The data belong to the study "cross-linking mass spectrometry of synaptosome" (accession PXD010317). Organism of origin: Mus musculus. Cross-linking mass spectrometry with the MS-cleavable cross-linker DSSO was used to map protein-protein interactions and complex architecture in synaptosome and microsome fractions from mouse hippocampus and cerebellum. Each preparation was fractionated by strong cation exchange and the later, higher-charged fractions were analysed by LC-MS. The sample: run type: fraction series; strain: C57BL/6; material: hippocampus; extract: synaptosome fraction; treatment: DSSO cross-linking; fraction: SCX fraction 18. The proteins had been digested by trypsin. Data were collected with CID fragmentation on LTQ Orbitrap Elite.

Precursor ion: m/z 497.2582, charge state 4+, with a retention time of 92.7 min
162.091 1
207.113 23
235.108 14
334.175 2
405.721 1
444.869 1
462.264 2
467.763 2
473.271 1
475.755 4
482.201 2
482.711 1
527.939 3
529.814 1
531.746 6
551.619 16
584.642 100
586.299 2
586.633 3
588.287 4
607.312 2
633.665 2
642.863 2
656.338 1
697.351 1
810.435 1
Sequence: SFVAHC(cam)PELLTEDAIRK (good)
Mods: carbamidomethylation on C6; Molecular formula: C87H140N24O27S; Share of listed intensity explained: 83%; Backbone bonds with an ion: 7 of 16; Source protein: HEAT repeat-containing protein 5B (Heatr5b, Q8C547); Position in protein: 620-636; Species: Mus musculus; Neutral mass: 1985.004 Da; Order not shown by the fragments: H5-C6, P7-E8, L10-K17
Fragment ions:
162.091 1 none
207.113 23 a2
235.108 14 b2
334.175 2 b3
405.721 1 none
444.869 1 none
462.264 2 none
467.763 2 none
473.271 1 y8++
475.755 4 none
482.201 2 none
482.711 1 none
527.939 3 y13+++
529.814 1 y9++
531.746 6 none
551.619 16 y14+++
584.642 100 y15+++
586.299 2 none
586.633 3 none
588.287 4 none
607.312 2 none
633.665 2 y16+++
642.863 2 y11++
656.338 1 none
697.351 1 none
810.435 1 none